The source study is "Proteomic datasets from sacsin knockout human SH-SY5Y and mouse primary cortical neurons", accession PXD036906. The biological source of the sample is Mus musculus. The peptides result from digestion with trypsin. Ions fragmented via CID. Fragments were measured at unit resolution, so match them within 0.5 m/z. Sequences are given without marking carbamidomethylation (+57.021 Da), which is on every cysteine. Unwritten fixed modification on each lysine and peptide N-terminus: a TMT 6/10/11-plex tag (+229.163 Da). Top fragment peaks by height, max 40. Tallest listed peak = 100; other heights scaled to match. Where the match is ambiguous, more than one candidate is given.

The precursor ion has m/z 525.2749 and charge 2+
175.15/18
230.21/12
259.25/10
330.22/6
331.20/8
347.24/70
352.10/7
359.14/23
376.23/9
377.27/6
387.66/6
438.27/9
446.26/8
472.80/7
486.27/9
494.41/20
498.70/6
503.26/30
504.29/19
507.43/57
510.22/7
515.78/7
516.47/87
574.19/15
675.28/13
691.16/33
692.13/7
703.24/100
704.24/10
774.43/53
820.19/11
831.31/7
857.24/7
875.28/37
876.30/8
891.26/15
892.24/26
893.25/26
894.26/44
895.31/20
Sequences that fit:
1. ESQEATR: 99%
Formula: C39[13C]4H73N12[15N]O17 | Share of listed intensity explained: 58% | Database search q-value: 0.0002 | From protein: Girdin (Ccdc88a, Q5SNZ0) | Protein positions: 1033-1039 | Organism: Mus musculus | Order not shown by the fragments: none
Assignments:
175.15,y1
347.24,y3
691.16,y6
359.14,b1
446.26,b2
574.19,b3
703.24,b4
774.43,b5
875.28,b6
330.22,y3-NH3
857.24,b6-H2O
331.20,a1
675.28,a4
516.47,prec-H2O^2
692.13,y6+i
704.24,b4+i
876.30,b6+i